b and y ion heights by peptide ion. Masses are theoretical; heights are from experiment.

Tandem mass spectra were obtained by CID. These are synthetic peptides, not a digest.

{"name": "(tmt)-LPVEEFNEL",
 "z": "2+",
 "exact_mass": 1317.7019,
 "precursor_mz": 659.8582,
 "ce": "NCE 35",
 "mz_array": [343.254,375.187,522.256,539.375,651.298,668.418,780.341,797.461,944.529,976.462,1058.572],
 "intensity_array": [80,20,30,60,60,50,30,100,100,60,40],
 "ion": ["b(1)","y(3)","y(4)","b(3)","y(5)","b(4)","y(6)","b(5)","b(6)","y(8)","b(7)"]}

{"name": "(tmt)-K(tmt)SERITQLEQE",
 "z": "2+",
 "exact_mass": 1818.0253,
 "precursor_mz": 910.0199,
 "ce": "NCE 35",
 "mz_array": [536.848,573.293,587.428,646.304,651.401,674.460,707.943,772.464,803.503,836.493,959.604,1016.537,1072.688,1145.580,1173.736,1232.612,1301.794,1414.878,1543.921],
 "intensity_array": [2,2,13,2,22,3,15,100,12,44,3,16,3,3,3,10,4,4,7],
 "ion": ["b(5)^2","y(9)^2","b(1)","y(5)","b(7)^2","b(2)","b(8)^2","b(9)^2","b(3)","b(10)^2","b(4)","y(8)","b(5)","y(9)","b(6)","y(10)","b(7)","b(8)","b(9)"]}

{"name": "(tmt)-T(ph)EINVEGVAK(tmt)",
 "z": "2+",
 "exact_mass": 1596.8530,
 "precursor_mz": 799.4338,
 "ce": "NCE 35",
 "mz_array": [376.276,411.184,416.260,447.313,473.282,529.824,540.227,546.381,594.345,603.403,653.311,732.445,767.354,831.514,866.422,945.557,995.465,1052.486,1058.641,1151.555,1187.683,1222.592],
 "intensity_array": [34,13,2,16,11,4,10,6,2,42,17,26,100,16,13,26,23,4,20,10,29,10],
 "ion": ["y(1)","b(1)","y(6)^2","y(2)","y(7)^2","y(8)^2","b(2)","y(3)","y(9)^2","y(4)","b(3)","y(5)","b(4)","y(6)","b(5)","y(7)","b(6)","b(7)","y(8)","b(8)","y(9)","b(9)"]}

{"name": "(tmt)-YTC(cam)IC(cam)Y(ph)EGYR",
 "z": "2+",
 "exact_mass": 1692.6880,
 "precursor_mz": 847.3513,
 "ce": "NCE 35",
 "mz_array": [338.182,393.234,395.204,494.281,524.246,654.312,767.396,927.427,1040.391,1170.456,1200.421,1299.499,1301.469,1356.520,1519.584],
 "intensity_array": [1,6,9,5,3,6,100,8,3,1,5,9,10,3,5],
 "ion": ["y(2)","b(1)","y(3)","b(2)","y(4)","b(3)","b(4)","b(5)","y(7)","b(6)","y(8)","b(7)","y(9)","b(8)","b(9)"]}

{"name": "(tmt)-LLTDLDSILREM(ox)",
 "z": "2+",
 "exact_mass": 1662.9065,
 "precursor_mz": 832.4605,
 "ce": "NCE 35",
 "mz_array": [343.254,456.338,557.386,672.413,685.416,749.938,764.397,785.497,900.524,987.556,992.508,1100.640,1107.535,1208.583,1213.724,1321.667],
 "intensity_array": [11,11,5,74,21,32,68,11,100,11,42,11,5,16,11,16],
 "ion": ["b(1)","b(2)","b(3)","b(4)","b(10)^2","b(11)^2","y(6)","b(5)","b(6)","b(7)","y(8)","b(8)","y(9)","y(10)","b(9)","y(11)"]}

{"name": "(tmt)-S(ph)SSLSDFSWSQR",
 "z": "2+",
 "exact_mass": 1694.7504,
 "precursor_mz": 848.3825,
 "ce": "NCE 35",
 "mz_array": [390.210,397.169,463.212,571.233,576.289,663.321,684.317,771.349,810.389,886.376,925.416,1012.448,1033.444,1125.532,1212.564,1299.596,1306.555,1521.646],
 "intensity_array": [6,8,1,2,7,11,4,4,100,37,11,23,6,8,7,20,2,2],
 "ion": ["y(3)","b(1)","y(7)^2","b(3)","y(4)","y(5)","b(4)","b(5)","y(6)","b(6)","y(7)","y(8)","b(7)","y(9)","y(10)","y(11)","b(9)","b(11)"]}

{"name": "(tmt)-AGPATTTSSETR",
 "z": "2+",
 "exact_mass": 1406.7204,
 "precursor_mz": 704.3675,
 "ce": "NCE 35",
 "mz_array": [276.167,301.207,340.664,358.229,391.188,405.209,455.282,477.230,492.241,525.757,526.319,554.267,579.273,627.366,680.321,728.414,781.369,829.462,882.416,916.494,953.453,1003.526,1050.506,1107.528,1132.568,1233.616],
 "intensity_array": [64,32,4,23,2,3,4,3,9,1,24,6,11,15,25,12,13,16,13,15,10,13,49,62,100,38],
 "ion": ["y(2)","b(1)","y(6)^2","b(2)","y(7)^2","y(3)","b(3)","y(9)^2","y(4)","y(10)^2","b(4)","y(11)^2","y(5)","b(5)","y(6)","b(6)","y(7)","b(7)","y(8)","b(8)","y(9)","b(9)","y(10)","y(11)","b(10)","b(11)"]}

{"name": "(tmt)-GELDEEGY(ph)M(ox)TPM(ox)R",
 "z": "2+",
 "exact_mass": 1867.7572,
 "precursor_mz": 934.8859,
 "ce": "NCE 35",
 "mz_array": [416.234,419.207,529.318,644.345,773.388,902.430,967.341,1202.482,1225.427],
 "intensity_array": [2,1,1,13,3,100,2,1,2],
 "ion": ["b(2)","y(3)","b(3)","b(4)","b(5)","b(6)","y(7)","b(8)","y(9)"]}